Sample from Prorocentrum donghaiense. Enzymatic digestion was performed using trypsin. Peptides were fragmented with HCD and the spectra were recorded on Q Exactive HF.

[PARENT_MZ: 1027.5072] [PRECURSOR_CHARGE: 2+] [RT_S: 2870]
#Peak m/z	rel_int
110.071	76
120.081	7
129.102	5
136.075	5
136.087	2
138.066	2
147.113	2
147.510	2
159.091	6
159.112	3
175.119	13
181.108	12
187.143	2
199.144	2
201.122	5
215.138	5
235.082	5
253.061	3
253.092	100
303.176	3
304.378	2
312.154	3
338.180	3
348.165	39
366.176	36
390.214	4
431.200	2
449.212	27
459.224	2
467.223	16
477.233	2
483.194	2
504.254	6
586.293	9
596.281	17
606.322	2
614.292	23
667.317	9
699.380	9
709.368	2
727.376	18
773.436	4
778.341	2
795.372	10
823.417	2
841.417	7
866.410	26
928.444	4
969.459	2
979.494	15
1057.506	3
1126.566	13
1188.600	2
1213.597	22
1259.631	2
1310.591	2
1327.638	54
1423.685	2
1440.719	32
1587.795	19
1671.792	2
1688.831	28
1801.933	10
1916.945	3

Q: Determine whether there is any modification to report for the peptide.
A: No.

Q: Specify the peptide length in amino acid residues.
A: 18 residues long.

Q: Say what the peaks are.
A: y1 (175.12); y3 (303.18); y4 (390.21); y5 (504.25); y6 (667.32); y7 (795.37); y8 (866.41); y9 (979.49); y10 (1126.57); y11 (1213.60); y12 (1327.64); y13 (1440.72); y14 (1587.80); y15 (1688.83); y16 (1801.93); y17 (1916.95); b2 (253.09); b3 (366.18); b4 (467.22); b5 (614.29); b6 (727.38); b7 (841.42); b8 (928.44); b10 (1188.60); b11 (1259.63); y7-NH3 (778.34); y13-NH3 (1423.69); y15-NH3 (1671.79); b2-H2O (235.08); b3-H2O (348.17); b4-H2O (449.21); b5-H2O (596.28); b6-H2O (709.37); b7-H2O (823.42); b9-H2O (1057.51); b10-NH3^2 (586.29); a3 (338.18); a6 (699.38); internal-IT-CO (187.14); internal-IT (215.14); internal-DITF (477.23); immonium H (110.07); immonium F (120.08); immonium Y (136.08)

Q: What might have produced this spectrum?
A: HDITFINSFIAQYNSGAR
Reliability: 99%